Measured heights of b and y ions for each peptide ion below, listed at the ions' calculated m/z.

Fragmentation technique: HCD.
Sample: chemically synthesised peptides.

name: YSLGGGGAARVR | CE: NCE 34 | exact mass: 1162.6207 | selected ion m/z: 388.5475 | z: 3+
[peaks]
400.728(100) [y9^2]
457.270(48) [y10^2]
500.786(37) [y11^2]
175.119(36) [y1]
372.217(19) [y8^2]
251.103(15) [b2]
800.449(10) [y9]
274.187(7) [y2]
343.706(7) [y7^2]
315.196(3) [y6^2]
743.427(3) [y8]
286.685(2) [y5^2]
686.406(2) [y7]

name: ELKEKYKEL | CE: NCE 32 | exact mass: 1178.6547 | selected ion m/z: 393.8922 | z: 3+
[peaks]
524.787(100) [b8^2]
132.102(64) [y1]
243.134(52) [b2]
389.239(49) [y3]
469.271(37) [y7^2]
552.303(30) [y4]
460.266(27) [b7^2]
809.440(16) [y6]
396.219(15) [b6^2]
680.398(15) [y5]
371.229(13) [b3]
791.430(10) [b6]
525.813(9) [y8^2]
500.271(7) [b4]
340.703(5) [y5^2]
276.655(4) [y4^2]
405.224(3) [y6^2]
919.525(3) [b7]
261.145(2) [y2]
937.535(2) [y7]

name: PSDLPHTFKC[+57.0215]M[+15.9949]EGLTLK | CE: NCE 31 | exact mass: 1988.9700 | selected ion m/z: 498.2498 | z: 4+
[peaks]
147.113(100) [y1]
631.646(96) [y16^3]
494.248(83) [y12^3]
526.599(73) [y13^3]
672.339(65) [y11^2]
789.394(59) [y13^2]
510.256(38) [b5]
324.161(37) [b6^2]
413.203(37) [b4]
300.119(36) [b3]
531.350(32) [y5]
740.868(29) [y12^2]
621.815(28) [y10^2]
260.197(26) [y2]
548.280(21) [y9^2]
361.245(20) [y3]
185.092(19) [b2]
564.293(14) [y14^3]
374.685(13) [b7^2]
484.233(13) [y8^2]
903.450(13) [y15^2]
967.459(13) [y8]
577.601(9) [b15^3]
506.223(8) [b13^3]
807.428(8) [y7]
512.267(7) [b9^2]
865.897(7) [b15^2]
602.636(6) [y15^3]
758.832(6) [b13^2]
395.190(5) [b10^3]
543.918(5) [b14^3]
647.315(5) [b6]
730.321(5) [b12^2]
815.374(5) [b14^2]
895.431(5) [b8]
448.219(4) [b8^2]
474.329(4) [y4]
845.936(4) [y14^2]
1095.554(4) [y9]
615.295(3) [b16^3]

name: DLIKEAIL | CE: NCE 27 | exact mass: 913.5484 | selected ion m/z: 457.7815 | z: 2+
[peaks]
132.102(100) [y1]
670.377(89) [b6]
783.461(79) [b7]
686.445(45) [y6]
245.186(40) [y2]
229.118(24) [b2]
573.361(20) [y5]
335.692(7) [b6^2]
342.202(6) [b3]
599.340(6) [b5]
343.726(2) [y6^2]
392.234(2) [b7^2]
470.297(2) [b4]

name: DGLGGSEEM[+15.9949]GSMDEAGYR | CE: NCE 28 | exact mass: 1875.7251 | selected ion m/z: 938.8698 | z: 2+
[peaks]
1132.440(100) [y10]
985.404(95) [y9]
1261.482(75) [y11]
395.204(71) [y3]
796.304(70) [y15^2]
466.241(56) [y4]
710.310(53) [y6]
595.283(38) [y5]
852.846(36) [y16^2]
1390.525(36) [y12]
175.119(33) [y1]
745.300(30) [b8]
841.351(30) [y7]
928.383(25) [y8]
286.140(23) [b3]
487.215(20) [b6]
1477.557(20) [y13]
1591.600(19) [y15]
400.183(18) [b5]
616.257(18) [b7]
767.793(18) [y14^2]
343.161(17) [b4]
338.182(15) [y2]
1534.578(14) [y14]
881.356(13) [y17^2]
739.282(11) [y13^2]
892.335(11) [b9]
631.245(9) [y11^2]
173.056(3) [b2]
566.724(3) [y10^2]
695.766(3) [y12^2]